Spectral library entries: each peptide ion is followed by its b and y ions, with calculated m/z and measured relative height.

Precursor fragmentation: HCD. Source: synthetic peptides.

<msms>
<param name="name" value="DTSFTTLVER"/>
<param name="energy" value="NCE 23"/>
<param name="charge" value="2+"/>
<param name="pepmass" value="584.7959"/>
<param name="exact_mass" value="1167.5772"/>
<mz>175.119 217.082 304.114 304.162 359.708 403.230 433.243 451.182 476.759 516.314 527.282 552.230 617.362 653.278 718.409 766.362 865.478 952.510</mz>
<intensity>5 42 11 15 1 24 5 7 14 21 3 12 50 3 100 3 49 76</intensity>
<label>"y1" "b2" "b3" "y2" "y6++" "y3" "y7++" "b4" "y8++" "y4" "y9++" "b5" "y5" "b6" "y6" "b7" "y7" "y8"</label>
</msms>

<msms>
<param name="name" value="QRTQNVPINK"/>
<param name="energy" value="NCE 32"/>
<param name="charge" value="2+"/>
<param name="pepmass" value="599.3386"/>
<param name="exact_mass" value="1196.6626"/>
<mz>147.113 261.156 285.167 314.662 364.196 412.722 471.293 628.316 727.385 937.521 1051.564</mz>
<intensity>19 64 4 8 20 20 61 22 100 50 15</intensity>
<label>"y1" "y2" "b2" "b5++" "b6++" "b7++" "y4" "b5" "b6" "b8" "b9"</label>
</msms>

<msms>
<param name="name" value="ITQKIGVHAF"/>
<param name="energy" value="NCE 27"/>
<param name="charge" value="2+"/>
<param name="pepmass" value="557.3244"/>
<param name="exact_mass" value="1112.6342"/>
<mz>215.139 237.123 374.182 439.266 450.259 474.785 500.782 530.272 584.377 643.356 740.466 771.451 877.525 899.510 1000.557</mz>
<intensity>48 20 23 67 29 66 100 40 19 36 17 42 18 32 28</intensity>
<label>"b2" "y2" "y3" "b8++" "y8++" "b9++" "y9++" "y5" "b5" "y6" "b7" "y7" "b8" "y8" "y9"</label>
</msms>

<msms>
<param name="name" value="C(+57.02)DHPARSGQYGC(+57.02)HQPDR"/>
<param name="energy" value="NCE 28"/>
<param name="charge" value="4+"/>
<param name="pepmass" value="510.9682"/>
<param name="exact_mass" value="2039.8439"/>
<mz>175.119 194.103 276.065 290.146 326.662 387.199 413.124 505.217 509.539 515.257 516.719 543.583 552.225 586.749 589.269 615.259 622.918 627.612 652.316 652.775 695.275 763.804 814.871</mz>
<intensity>21 4 7 2 10 94 19 5 19 14 3 100 44 2 32 7 5 6 6 2 17 17 9</intensity>
<label>"y1" "y3++" "b2" "y2" "y5++" "y3" "b3" "b9++" "b13+++" "y4" "y8++" "y14+++" "b14+++" "b10++" "y15+++" "b11++" "b16+++" "y16+++" "y5" "y11++" "b12++" "b13++" "y14++"</label>
</msms>

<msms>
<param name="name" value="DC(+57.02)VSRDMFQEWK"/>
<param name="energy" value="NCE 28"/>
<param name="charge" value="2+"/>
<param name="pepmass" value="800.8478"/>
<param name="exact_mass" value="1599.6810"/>
<mz>147.113 276.065 333.192 375.133 462.235 506.205 570.234 590.293 613.785 618.266 634.755 663.319 727.795 733.293 737.362 743.334 864.334 868.402 983.429 1011.402 1139.461 1226.562 1268.503 1454.583</mz>
<intensity>23 12 66 3 10 4 8 8 2 5 10 6 5 14 7 63 12 9 6 23 27 4 100 26</intensity>
<label>"y1" "b2" "y2" "b3" "y3" "b8++" "b9++" "y4" "y9++" "b5" "b10++" "y10++" "b11++" "b6" "y5" "y11++" "b7" "y6" "y7" "b8" "b9" "y9" "b10" "b11"</label>
</msms>

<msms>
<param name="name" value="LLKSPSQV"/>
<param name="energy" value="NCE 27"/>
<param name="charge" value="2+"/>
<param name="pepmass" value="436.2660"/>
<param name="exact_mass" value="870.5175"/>
<mz>118.086 227.175 246.145 313.697 333.177 355.270 377.727 430.230 442.302 517.262 626.387 645.357 754.446 758.441</mz>
<intensity>37 27 11 4 3 3 4 13 7 10 15 100 25 35</intensity>
<label>"y1" "b2" "y2" "b6++" "y3" "b3" "b7++" "y4" "b4" "y5" "b6" "y6" "b7" "y7"</label>
</msms>

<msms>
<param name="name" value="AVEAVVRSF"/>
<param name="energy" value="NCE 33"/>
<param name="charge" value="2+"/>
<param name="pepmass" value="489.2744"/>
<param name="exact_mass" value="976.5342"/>
<mz>166.086 171.113 253.118 300.155 371.193 409.219 508.288 607.356 678.393 807.436</mz>
<intensity>45 38 6 21 11 20 51 38 66 100</intensity>
<label>"y1" "b2" "y2" "b3" "b4" "y3" "y4" "y5" "y6" "y7"</label>
</msms>

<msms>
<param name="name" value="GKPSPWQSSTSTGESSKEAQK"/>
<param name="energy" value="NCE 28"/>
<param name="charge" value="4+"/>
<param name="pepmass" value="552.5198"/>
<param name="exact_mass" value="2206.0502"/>
<mz>147.113 186.124 283.176 327.174 346.208 370.208 391.203 453.730 467.261 475.251 478.235 482.241 532.765 576.281 613.290 626.804 642.301 653.341 670.320 674.652 687.656 690.378 713.836 777.410 777.866 781.399 868.431 906.453 919.432 963.474 1064.522</mz>
<intensity>9 43 4 11 4 4 6 5 9 2 3 8 13 30 23 40 3 15 45 17 3 4 100 8 15 5 3 4 4 9 4</intensity>
<label>"y1" "b2" "b3" "b6++" "y3" "b4" "b7++" "y8++" "b5" "y4" "b9++" "y9++" "y10++" "y11++" "y17+++" "y12++" "y18+++" "b6" "y13++" "y19+++" "b20+++" "y6" "y14++" "y7" "y15++" "b7" "b8" "y8" "y17++" "y9" "y10"</label>
</msms>

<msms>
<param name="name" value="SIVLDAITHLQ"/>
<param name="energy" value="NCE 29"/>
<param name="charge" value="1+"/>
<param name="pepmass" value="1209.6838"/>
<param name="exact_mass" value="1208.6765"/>
<mz>201.123 260.160 300.192 397.219 413.276 498.267 528.303 599.340 611.351 682.388 712.424 797.415 813.472 910.499 950.531 1009.568 1063.615</mz>
<intensity>4 3 15 52 6 54 11 36 11 29 16 9 22 8 62 4 100</intensity>
<label>"b2" "y2" "b3" "y3" "b4" "y4" "b5" "b6" "y5" "y6" "b7" "y7" "b8" "y8" "b9" "y9" "b10"</label>
</msms>

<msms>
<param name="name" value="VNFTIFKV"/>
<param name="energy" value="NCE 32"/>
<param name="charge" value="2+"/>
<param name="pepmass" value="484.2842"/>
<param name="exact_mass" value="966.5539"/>
<mz>118.086 214.119 246.181 361.187 393.250 506.334 607.381 754.450 850.482 868.493</mz>
<intensity>10 100 81 8 70 42 41 58 6 58</intensity>
<label>"y1" "b2" "y2" "b3" "y3" "y4" "y5" "y6" "b7" "y7"</label>
</msms>

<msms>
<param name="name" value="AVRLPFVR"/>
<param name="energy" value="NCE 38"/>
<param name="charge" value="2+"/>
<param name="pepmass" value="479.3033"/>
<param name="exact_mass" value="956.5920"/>
<mz>171.113 175.119 220.653 259.658 269.179 274.187 327.214 342.713 392.247 394.250 421.256 440.298 443.785 518.309 631.393 684.419 783.488</mz>
<intensity>19 100 1 2 10 3 18 3 1 4 4 12 2 51 29 36 10</intensity>
<label>"b2" "y1" "b4++" "y4++" "b5++" "y2" "b3" "b6++" "b7++" "y6++" "y3" "b4" "y7++" "y4" "y5" "b6" "b7"</label>
</msms>

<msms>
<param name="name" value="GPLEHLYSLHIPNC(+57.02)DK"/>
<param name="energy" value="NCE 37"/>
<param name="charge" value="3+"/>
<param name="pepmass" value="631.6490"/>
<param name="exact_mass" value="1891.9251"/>
<mz>147.113 155.081 262.140 268.166 317.137 397.208 422.170 442.208 534.267 536.213 542.266 574.298 623.798 633.266 647.351 680.340 746.350 748.869 810.414 816.404 883.409 897.446 1010.531 1083.525 1147.589 1246.589 1260.674 1359.673</mz>
<intensity>14 26 5 7 2 3 22 3 7 14 2 7 2 100 9 2 15 2 5 2 4 10 18 2 3 3 1 1</intensity>
<label>"y1" "b2" "y2" "b3" "y5++" "b4" "y3" "y7++" "b5" "y4" "y9++" "b10++" "y10++" "y5" "b6" "y11++" "y6" "y12++" "b7" "b14++" "y7" "b8" "b9" "y9" "b10" "y10" "b11" "y11"</label>
</msms>

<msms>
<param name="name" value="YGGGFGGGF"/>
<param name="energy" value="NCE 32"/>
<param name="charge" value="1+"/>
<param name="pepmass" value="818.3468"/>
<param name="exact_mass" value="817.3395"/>
<mz>166.086 221.092 223.108 278.114 280.129 335.135 337.151 482.203 484.219 539.225 541.241 598.262</mz>
<intensity>81 35 93 51 53 81 100 21 84 12 12 45</intensity>
<label>"y1" "b2" "y2" "b3" "y3" "b4" "y4" "b5" "y5" "b6" "y6" "y7"</label>
</msms>